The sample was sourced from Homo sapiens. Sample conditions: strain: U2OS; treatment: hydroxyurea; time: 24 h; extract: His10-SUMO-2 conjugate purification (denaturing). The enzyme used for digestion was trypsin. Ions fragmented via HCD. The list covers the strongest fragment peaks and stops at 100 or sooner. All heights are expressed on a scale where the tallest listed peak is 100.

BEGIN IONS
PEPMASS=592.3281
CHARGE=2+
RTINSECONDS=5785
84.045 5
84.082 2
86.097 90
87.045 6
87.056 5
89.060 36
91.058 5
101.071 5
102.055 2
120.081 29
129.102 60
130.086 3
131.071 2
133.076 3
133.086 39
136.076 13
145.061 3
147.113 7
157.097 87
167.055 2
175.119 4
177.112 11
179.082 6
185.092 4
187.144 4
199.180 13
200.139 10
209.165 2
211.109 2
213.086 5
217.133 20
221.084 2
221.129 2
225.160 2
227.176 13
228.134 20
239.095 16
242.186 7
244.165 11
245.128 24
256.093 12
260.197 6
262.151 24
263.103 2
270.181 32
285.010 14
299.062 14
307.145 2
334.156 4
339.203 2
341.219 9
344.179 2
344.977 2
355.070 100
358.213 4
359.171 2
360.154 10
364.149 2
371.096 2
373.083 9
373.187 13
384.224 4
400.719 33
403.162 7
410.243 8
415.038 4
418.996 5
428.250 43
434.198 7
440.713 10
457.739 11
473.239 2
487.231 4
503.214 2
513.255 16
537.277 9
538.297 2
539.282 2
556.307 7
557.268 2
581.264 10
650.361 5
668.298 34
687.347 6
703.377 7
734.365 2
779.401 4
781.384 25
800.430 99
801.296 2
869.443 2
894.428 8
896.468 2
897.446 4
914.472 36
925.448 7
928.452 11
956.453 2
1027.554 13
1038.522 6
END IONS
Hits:
#1 (carb)-LLNPFQPSPK (99%)
PTMs: carbamylation on the N-terminus
Elemental formula: C55H86N14O15
Precursor error: +1.6 ppm
Matched intensity: 54%
Bonds covered: 8 of 9
From protein: B-cell lymphoma/leukemia 11B (BCL11B, Q9C0K0)
Residues: 391-400
Neutral mass: 1182.642 Da
Residues the ladder does not order: P7-S8
Labelled peaks: immonium Q-NH3 = 84.045, immonium K-NH3 = 84.082, immonium L/I = 86.097, immonium N = 87.056, immonium Q = 101.071, immonium F = 120.081, a1 = 129.102, y1-NH3 = 130.086, y1 = 147.113, b1 = 157.097, internal-PS = 185.092, internal-LN-CO = 200.139, internal-PF-CO = 217.133, internal-LN = 228.134, a2 = 242.186, y2 = 244.165, internal-PF = 245.128, b2 = 270.181, internal-NPF = 359.171, internal-PFQ = 373.187, b3 = 384.224, y7^2+ = 400.719, y4-H2O = 410.243, y4 = 428.250, y8^2+ = 457.739, internal-NPFQ = 487.231, y5-H2O = 538.297, y5-NH3 = 539.282, y5 = 556.307, internal-PFQPS = 557.268, y6 = 703.377, y7 = 800.430, y8-H2O = 896.468, y8-NH3 = 897.446, y8 = 914.472, y9 = 1027.554